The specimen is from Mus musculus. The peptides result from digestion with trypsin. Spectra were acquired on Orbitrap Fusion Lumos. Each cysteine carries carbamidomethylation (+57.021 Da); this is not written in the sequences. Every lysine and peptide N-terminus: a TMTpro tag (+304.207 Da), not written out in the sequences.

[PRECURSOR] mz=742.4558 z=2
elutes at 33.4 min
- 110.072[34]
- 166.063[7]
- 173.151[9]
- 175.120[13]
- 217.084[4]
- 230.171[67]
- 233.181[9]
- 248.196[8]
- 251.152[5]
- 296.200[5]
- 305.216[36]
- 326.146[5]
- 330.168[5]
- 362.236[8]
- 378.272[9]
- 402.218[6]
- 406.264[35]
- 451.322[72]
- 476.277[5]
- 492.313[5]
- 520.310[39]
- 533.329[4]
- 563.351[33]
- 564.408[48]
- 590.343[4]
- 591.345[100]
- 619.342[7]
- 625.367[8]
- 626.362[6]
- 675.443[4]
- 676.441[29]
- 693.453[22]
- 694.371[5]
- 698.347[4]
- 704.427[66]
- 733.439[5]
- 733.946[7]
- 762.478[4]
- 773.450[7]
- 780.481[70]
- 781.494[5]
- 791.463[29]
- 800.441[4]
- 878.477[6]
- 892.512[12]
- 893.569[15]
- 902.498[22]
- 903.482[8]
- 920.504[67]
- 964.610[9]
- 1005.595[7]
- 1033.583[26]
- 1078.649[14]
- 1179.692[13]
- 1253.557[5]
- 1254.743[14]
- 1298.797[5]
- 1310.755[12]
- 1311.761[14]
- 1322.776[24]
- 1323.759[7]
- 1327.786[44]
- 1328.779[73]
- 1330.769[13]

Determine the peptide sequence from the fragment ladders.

For the precursor at m/z 742.4558 in charge state 2+, the neutral mass is 1482.897 Da.

y series, reading in from the C-terminus, initial value water plus a proton (19.018):
y1 451.322: +432.304 = K(+304.21)
y2 564.408: +113.086 = L/I
y3 693.453: +129.045 = E
y4 780.481: +87.028 = S
y5 893.569: +113.088 = L/I
y6 964.610: +71.041 = A
y7 1078.649: +114.039 = N
Final y -> MH+: 405.26 = T with the terminal +304.21

b series from the N-terminal end, starting value H+ (1.007):
b1 406.264: +405.257 = T with the terminal +304.21
b2 520.310: +114.046 = N
b3 591.345: +71.035 = A
b4 704.427: +113.082 = L/I
b5 791.463: +87.036 = S
b6 920.504: +129.041 = E
b7 1033.583: +113.079 = L/I
Step from the last b ion to MH+ less water: 432.31 = K(+304.21)

This spectrum was matched to TNAISEIK, which has a computed mass of 1482.890 Da. These steps cannot tell L from I.

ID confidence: high
Assigned peaks: 217.084 -> internal SE, 305.216 -> whole tag, 330.168 -> internal ISE, 378.272 -> a1, 406.264 -> b1, 451.322 -> y1, 492.313 -> a2, 520.310 -> b2, 563.351 -> a3, 564.408 -> y2, 591.345 -> b3, 675.443 -> y3-H2O, 693.453 -> y3, 704.427 -> b4, 733.946 -> precursor-NH3^2, 762.478 -> y4-H2O, 773.450 -> b5-H2O, 780.481 -> y4, 791.463 -> b5, 892.512 -> a6, 893.569 -> y5, 902.498 -> b6-H2O, 903.482 -> b6-NH3, 920.504 -> b6, 964.610 -> y6, 1005.595 -> a7, 1033.583 -> b7, 1078.649 -> y7